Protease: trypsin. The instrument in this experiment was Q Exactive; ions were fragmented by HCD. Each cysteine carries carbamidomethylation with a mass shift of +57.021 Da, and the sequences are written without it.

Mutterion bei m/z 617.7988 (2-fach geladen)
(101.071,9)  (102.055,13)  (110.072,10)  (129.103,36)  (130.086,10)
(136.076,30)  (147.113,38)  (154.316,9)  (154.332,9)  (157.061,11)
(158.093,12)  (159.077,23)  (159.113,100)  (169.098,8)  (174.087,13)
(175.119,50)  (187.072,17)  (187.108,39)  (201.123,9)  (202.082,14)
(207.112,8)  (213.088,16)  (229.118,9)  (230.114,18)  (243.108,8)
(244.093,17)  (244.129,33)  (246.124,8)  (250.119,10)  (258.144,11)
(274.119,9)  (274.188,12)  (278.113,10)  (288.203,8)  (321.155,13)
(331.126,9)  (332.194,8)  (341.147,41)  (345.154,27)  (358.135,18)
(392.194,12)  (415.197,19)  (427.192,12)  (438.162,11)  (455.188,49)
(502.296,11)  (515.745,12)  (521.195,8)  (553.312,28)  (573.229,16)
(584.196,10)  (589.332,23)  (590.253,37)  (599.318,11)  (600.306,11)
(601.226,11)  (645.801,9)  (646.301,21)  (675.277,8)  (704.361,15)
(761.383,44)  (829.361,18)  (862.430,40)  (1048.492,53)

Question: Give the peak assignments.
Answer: y1 +K 147.113 | y3 +GQ 332.194 | y5 +GL 502.296 | y6 +S 589.332 | y7 +D 704.361 | y8 +G 761.383 | y9 +T 862.430 | y11 +GE 1048.492 | b2 +SV 187.108 | b3 +G 244.129 | y1-H2O 129.103 | y1-NH3 130.086 | y2-NH3 258.144 | y11-H2O++ 515.745 | b2-H2O 169.098 | a2 159.113 | imm Q 101.071 | imm E 102.055

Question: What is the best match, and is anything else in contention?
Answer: SVGETGDSGLGQK, probability 0.99